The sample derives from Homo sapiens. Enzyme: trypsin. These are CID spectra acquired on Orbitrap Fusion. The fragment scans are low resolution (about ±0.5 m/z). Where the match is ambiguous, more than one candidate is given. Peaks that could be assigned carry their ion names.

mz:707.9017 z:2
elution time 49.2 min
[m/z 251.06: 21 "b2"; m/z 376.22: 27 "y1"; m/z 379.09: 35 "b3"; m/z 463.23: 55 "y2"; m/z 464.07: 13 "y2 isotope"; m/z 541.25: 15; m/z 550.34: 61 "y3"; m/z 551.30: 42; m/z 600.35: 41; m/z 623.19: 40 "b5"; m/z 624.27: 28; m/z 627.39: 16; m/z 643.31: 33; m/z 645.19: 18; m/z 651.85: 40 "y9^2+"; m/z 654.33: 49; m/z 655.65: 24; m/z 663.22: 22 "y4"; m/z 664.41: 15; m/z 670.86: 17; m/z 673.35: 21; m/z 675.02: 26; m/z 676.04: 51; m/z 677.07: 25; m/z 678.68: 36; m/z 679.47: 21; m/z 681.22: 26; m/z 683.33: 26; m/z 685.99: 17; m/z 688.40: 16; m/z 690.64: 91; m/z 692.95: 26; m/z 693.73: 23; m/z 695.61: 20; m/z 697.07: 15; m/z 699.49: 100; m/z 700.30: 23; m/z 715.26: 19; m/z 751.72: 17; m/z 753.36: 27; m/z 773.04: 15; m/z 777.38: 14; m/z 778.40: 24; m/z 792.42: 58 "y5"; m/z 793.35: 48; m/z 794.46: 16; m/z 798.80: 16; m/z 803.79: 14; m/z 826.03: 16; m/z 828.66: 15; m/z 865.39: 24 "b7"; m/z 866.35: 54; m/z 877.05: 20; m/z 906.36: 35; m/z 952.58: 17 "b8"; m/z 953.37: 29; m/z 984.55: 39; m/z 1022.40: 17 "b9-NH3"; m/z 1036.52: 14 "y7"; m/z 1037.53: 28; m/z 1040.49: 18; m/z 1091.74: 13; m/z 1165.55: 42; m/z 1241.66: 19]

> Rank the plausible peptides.
LHQMIELSSK(tmt), almost certain, 99%

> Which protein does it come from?
Heat shock 70 kDa protein 12A (HSPA12A, O43301), residues 251 to 260.

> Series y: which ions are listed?
y1, y2, y3, y4, y5, y7 and y9.